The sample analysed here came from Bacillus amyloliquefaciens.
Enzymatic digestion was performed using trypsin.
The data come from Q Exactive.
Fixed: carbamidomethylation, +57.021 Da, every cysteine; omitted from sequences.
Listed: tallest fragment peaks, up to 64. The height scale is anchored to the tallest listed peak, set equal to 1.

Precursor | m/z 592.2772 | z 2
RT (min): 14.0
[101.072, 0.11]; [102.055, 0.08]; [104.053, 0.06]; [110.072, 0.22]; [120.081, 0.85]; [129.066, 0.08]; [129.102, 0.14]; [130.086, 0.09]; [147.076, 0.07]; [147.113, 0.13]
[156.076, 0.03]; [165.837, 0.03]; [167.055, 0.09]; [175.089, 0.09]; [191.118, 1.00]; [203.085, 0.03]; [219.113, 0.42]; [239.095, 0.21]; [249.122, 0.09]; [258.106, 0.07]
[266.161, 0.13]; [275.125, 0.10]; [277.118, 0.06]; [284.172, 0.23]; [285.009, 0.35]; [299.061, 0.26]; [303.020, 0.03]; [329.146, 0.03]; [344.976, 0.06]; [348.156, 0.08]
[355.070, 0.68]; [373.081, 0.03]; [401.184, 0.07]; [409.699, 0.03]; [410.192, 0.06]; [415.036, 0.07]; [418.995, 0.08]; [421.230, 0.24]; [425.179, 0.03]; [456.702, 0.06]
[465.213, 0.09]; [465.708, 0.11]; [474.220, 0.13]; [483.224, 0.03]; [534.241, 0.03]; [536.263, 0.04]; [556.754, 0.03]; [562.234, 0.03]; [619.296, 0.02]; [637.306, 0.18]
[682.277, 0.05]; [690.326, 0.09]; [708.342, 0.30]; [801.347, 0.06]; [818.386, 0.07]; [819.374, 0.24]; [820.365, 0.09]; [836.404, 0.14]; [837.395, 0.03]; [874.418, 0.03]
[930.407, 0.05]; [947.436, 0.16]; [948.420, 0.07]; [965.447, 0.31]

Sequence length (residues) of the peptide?
Residues: 10.

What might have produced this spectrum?
AFEQATDHHK
Certainty: 99%

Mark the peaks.
m/z 147.113: y1 +K
m/z 284.172: y2 +H
m/z 421.230: y3 +H
m/z 536.263: y4 +D
m/z 637.306: y5 +T
m/z 708.342: y6 +A
m/z 836.404: y7 +Q
m/z 965.447: y8 +E
m/z 483.224: y8++
m/z 556.754: y9++ +F
m/z 219.113: b2 +AF
m/z 348.156: b3 +E
m/z 129.102: y1-H2O
m/z 130.086: y1-NH3
m/z 266.161: y2-H2O
m/z 619.296: y5-H2O
m/z 690.326: y6-H2O
m/z 818.386: y7-H2O
m/z 819.374: y7-NH3
m/z 409.699: y7-H2O++
m/z 410.192: y7-NH3++
m/z 947.436: y8-H2O
m/z 948.420: y8-NH3
m/z 474.220: y8-H2O++
m/z 191.118: a2
m/z 249.122: internal FE-CO
m/z 275.125: internal HH
m/z 277.118: internal FE
m/z 329.146: internal EQA
m/z 425.179: internal ATDH
m/z 101.072: imm. Q
m/z 102.055: imm. E
m/z 110.072: imm. H
m/z 120.081: imm. F

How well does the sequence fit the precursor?
The theoretical value, m/z 592.2782, yields a relative error of -1.6 ppm.

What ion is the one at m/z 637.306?
You are looking at y5 at m/z 637.306, which corresponds to the last 5 residues (TDHHK), charge 1+.

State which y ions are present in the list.
y1, y2, y3, y4, y5, y6, y7, y8 and y9.

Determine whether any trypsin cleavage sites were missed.
Zero.